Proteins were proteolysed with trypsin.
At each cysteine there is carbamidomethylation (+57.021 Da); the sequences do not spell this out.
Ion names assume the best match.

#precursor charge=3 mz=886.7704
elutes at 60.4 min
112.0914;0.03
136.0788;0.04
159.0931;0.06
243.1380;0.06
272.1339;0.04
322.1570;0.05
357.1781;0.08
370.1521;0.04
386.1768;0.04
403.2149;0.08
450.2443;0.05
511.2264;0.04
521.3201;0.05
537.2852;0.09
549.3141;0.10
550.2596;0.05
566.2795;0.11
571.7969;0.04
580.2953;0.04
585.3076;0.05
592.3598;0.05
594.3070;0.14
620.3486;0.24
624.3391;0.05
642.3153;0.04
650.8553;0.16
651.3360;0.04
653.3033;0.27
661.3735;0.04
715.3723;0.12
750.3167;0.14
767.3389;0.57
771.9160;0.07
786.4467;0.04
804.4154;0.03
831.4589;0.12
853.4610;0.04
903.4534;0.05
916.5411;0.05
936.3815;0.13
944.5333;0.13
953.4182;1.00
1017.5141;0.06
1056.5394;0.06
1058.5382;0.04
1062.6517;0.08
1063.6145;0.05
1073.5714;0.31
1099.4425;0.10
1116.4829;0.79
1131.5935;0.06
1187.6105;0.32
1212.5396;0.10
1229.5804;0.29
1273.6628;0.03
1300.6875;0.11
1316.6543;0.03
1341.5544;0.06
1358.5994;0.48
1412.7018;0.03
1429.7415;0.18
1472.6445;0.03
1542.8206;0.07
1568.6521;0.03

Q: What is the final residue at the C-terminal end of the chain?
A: Arginine, symbol R.

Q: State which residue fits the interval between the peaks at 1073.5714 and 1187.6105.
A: Delta = 114.0391; match: asparagine (N) (residue mass 114.0429).

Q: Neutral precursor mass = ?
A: Subtract 1.00728 from the m/z and multiply the result by 3: 2657.289 Da.

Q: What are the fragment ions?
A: [(159.0931, "immonium W"), (272.1339, "y2-NH3"), (357.1781, "NLE internal"), (386.1768, "y3-NH3"), (450.2443, "IQHA internal"), (521.3201, "a5"), (537.2852, "b10²⁺"), (549.3141, "b5"), (585.3076, "b11-H2O²⁺"), (594.3070, "b11²⁺"), (620.3486, "b6"), (650.8553, "b12²⁺"), (653.3033, "y5"), (715.3723, "b13²⁺"), (750.3167, "y6-NH3"), (767.3389, "y6"), (771.9160, "b14²⁺"), (831.4589, "b8"), (853.4610, "b15²⁺"), (936.3815, "y7-NH3"), (944.5333, "b9"), (953.4182, "y7"), (1056.5394, "b10-NH3"), (1073.5714, "b10"), (1099.4425, "y8-NH3"), (1116.4829, "y8"), (1187.6105, "b11"), (1212.5396, "y9-NH3"), (1229.5804, "y9"), (1300.6875, "b12"), (1358.5994, "y10"), (1412.7018, "b13-NH3"), (1429.7415, "b13"), (1542.8206, "b14")]

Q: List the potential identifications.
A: GIIQHAPNLENIELYWNSYNNR (confident, 99%)